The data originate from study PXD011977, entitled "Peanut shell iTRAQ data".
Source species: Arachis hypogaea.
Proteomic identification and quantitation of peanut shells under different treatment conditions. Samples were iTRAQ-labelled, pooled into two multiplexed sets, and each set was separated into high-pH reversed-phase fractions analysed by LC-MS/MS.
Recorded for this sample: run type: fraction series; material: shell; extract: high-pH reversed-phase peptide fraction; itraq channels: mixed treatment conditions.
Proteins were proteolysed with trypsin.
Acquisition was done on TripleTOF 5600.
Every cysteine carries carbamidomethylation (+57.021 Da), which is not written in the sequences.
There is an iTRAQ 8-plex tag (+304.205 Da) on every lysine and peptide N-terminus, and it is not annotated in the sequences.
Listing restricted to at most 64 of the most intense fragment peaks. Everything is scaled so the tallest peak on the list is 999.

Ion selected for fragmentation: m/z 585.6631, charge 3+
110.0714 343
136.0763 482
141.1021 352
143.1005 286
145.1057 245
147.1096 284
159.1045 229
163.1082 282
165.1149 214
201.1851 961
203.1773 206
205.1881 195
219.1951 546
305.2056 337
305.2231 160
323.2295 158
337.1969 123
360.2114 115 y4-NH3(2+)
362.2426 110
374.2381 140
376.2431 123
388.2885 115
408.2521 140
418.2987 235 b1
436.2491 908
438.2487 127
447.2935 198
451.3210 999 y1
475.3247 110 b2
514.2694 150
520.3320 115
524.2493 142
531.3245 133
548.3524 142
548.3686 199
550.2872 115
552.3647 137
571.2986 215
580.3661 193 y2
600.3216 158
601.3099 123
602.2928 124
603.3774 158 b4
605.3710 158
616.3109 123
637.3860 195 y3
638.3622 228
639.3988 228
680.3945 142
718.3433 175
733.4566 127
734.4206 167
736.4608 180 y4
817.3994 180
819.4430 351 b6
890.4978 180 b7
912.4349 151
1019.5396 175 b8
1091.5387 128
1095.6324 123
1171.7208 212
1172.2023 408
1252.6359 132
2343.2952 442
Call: IGGASEAEVGEK
Confidence: 90%
PTMs: only the fixed ones | Mass error: +0.2 ppm | Intensity explained: 19% | Bond coverage: 9 of 11 | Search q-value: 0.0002 | Measured neutral mass: 1753.967 Da | Order taken from the database: G3-A4, S5-E6